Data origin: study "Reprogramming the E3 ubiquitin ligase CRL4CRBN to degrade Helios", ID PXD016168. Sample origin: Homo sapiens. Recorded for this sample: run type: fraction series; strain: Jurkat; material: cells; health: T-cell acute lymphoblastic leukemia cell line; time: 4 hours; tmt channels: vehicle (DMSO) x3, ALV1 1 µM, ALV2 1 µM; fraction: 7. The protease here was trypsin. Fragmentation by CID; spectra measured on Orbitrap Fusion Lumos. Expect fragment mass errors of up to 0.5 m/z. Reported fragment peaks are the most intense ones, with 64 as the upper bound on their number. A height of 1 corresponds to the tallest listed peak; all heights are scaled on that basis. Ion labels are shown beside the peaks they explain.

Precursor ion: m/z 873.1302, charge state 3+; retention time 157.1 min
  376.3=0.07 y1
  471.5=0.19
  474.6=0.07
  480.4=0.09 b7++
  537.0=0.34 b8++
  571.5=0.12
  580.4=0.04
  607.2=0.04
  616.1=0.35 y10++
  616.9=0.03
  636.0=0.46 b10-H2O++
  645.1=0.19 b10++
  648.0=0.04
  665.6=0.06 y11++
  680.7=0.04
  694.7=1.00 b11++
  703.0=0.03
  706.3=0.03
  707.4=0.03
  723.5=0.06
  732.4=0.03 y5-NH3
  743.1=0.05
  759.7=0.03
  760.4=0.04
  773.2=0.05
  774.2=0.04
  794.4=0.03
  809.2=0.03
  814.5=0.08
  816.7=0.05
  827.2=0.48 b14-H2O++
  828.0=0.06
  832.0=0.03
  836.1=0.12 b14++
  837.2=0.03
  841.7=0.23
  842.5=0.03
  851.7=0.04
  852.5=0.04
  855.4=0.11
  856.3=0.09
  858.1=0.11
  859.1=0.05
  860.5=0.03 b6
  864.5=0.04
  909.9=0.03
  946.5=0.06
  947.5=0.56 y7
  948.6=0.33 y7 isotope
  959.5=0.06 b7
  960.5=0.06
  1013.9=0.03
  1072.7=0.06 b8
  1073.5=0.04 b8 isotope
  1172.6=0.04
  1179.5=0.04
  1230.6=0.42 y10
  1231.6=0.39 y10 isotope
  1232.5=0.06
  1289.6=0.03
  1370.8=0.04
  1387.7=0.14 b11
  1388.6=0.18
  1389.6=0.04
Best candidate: [+229.1629]-C[+57.0215]SPAQSVLSEVPSVPTNGMAK[+229.1629]
Confidence: highly likely
Monoisotopic mass: 2616.3657 Da
Share of listed intensity explained: 67%
Backbone bonds with an ion: 7 of 20
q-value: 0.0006
Organism: Homo sapiens